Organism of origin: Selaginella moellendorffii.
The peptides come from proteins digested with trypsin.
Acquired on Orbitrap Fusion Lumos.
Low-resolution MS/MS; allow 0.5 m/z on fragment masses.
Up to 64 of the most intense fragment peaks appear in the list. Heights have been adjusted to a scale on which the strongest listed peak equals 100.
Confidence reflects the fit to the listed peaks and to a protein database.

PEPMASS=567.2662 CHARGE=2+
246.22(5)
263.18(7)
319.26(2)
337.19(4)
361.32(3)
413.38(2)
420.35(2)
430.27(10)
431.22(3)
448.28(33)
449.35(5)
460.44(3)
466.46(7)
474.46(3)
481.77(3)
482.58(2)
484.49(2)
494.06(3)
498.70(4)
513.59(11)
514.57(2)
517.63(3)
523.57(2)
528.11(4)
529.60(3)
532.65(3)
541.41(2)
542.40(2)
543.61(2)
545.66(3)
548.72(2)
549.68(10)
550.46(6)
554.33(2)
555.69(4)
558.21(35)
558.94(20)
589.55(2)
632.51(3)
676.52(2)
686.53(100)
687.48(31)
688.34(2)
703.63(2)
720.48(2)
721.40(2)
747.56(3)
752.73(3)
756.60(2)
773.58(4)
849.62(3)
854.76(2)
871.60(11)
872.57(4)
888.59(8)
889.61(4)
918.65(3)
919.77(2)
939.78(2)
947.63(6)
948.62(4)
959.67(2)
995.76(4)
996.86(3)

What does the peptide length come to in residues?
10 residues.

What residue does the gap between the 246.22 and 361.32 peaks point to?
The match is aspartate (D): gap 115.10, residue mass 115.03.

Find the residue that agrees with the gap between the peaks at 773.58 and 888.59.
The residue mass of aspartate (D) is 115.03, which matches the gap of 115.01.

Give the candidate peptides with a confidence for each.
1) FDGQPEVDAR | 99%

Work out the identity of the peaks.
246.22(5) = y2
263.18(7) = b2
319.26(2) = ?
337.19(4) = ?
361.32(3) = y3
413.38(2) = ?
420.35(2) = ?
430.27(10) = b4-H2O
431.22(3) = ?
448.28(33) = b4
449.35(5) = b4 13C
460.44(3) = y4
466.46(7) = ?
474.46(3) = ?
481.77(3) = ?
482.58(2) = ?
484.49(2) = ?
494.06(3) = ?
498.70(4) = ?
513.59(11) = ?
514.57(2) = ?
517.63(3) = ?
523.57(2) = ?
528.11(4) = ?
529.60(3) = ?
532.65(3) = ?
541.41(2) = ?
542.40(2) = ?
543.61(2) = ?
545.66(3) = ?
548.72(2) = ?
549.68(10) = ?
550.46(6) = ?
554.33(2) = ?
555.69(4) = ?
558.21(35) = parent-H2O^2+
558.94(20) = ?
589.55(2) = y5
632.51(3) = ?
676.52(2) = ?
686.53(100) = y6
687.48(31) = y6 13C
688.34(2) = ?
703.63(2) = ?
720.48(2) = ?
721.40(2) = ?
747.56(3) = ?
752.73(3) = ?
756.60(2) = ?
773.58(4) = b7
849.62(3) = ?
854.76(2) = ?
871.60(11) = y8
872.57(4) = y8 13C
888.59(8) = b8
889.61(4) = b8 13C
918.65(3) = ?
919.77(2) = ?
939.78(2) = ?
947.63(6) = ?
948.62(4) = ?
959.67(2) = ?
995.76(4) = ?
996.86(3) = ?

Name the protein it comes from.
Iron-sulfur cluster biosynthesis family protein (SELMODRAFT_96266, D8RL60), residues 295 to 304; number of other genes with the same peptide: 1.